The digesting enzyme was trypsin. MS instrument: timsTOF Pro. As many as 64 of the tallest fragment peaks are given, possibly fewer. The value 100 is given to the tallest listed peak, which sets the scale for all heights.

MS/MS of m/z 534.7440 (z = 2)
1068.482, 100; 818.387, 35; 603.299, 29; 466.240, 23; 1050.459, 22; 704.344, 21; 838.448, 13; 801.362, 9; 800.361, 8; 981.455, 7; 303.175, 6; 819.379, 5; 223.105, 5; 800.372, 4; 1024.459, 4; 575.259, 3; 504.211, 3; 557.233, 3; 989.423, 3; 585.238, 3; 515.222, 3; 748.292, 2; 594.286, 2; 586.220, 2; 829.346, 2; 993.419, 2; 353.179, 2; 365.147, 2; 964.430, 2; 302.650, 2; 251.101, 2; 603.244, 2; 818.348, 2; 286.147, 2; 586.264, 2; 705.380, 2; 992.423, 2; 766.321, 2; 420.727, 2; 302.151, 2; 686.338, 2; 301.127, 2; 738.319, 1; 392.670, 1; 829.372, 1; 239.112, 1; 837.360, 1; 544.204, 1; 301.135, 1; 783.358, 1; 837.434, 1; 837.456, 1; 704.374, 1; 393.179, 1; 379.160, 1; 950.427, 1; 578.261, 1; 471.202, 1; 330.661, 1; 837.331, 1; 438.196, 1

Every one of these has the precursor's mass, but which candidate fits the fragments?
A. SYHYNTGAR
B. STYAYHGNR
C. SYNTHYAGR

C fits best.

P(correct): 0.99
Peak assignments:
- a2, 223.105
- int(TH), 239.112
- b2, 251.101
- y3-17, 286.147
- int(HY), 301.127
- y5^2, 302.151
- y3, 303.175
- b3, 365.147
- int(YNT), 379.160
- y4, 466.240
- a5, 575.259
- b5-18, 585.238
- b5-17, 586.220
- y5-17, 586.264
- b5, 603.244
- y5, 603.299
- y6-18, 686.338
- y6, 704.344
- a6, 738.319
- b6-18, 748.292
- b6, 766.321
- y7-18, 800.372
- y7-17, 801.362
- y7, 818.387
- b7, 837.360
- y8-17, 964.430
- y8, 981.455
- precursor, 1068.482